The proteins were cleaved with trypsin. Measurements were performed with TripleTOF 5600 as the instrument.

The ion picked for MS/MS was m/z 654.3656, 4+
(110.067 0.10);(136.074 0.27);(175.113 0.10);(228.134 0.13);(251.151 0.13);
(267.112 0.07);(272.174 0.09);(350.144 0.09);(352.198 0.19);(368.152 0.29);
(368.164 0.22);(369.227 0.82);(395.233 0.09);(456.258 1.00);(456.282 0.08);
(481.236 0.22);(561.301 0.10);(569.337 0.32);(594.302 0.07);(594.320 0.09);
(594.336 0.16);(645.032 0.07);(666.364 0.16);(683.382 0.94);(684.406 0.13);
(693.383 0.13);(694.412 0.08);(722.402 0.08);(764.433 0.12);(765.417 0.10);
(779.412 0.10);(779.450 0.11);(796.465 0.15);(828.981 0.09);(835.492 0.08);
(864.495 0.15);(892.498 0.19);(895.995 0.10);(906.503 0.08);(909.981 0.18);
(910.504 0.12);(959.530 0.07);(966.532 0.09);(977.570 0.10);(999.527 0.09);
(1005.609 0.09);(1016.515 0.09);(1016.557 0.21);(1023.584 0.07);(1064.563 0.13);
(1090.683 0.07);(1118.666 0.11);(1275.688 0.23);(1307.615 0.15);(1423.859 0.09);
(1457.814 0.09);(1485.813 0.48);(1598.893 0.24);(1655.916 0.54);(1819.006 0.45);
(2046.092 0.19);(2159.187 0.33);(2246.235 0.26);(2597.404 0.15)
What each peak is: imm Y (136.074), y1 (175.113), internal-LN (228.134), internal-HL (251.151), internal-EH (267.112), y2 (272.174), b3-H2O (350.144), y3-NH3 (352.198), b3 (368.152), y3 (369.227), internal-LSPP (395.233), y4 (456.258), b4 (481.236), y5 (569.337), b5 (594.320), y6-NH3 (666.364), y6 (683.382), b6 (693.383), b7 (764.433), y7-NH3 (779.450), y7 (796.465), b18++ (909.981), y8 (959.530), b19++ (966.532), y9-NH3 (999.527), y9 (1016.557), b20++ (1023.584), b10 (1064.563), b13 (1275.688), a15 (1457.814), b15 (1485.813), b16 (1598.893), b17 (1655.916), b18 (1819.006), b20 (2046.092), b21 (2159.187), b22 (2246.235)
Rank 1: TEHLLVAGSRPGGPIIGYLNLSPPR
Match probability: 99%
Modified residues: none
Monoisotopic mass: 2613.4391 Da
Precursor mass error: -2.2 ppm
Matched intensity: 76%
Cleavages seen: 17 of 24
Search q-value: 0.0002
Observed mass: 2613.433 Da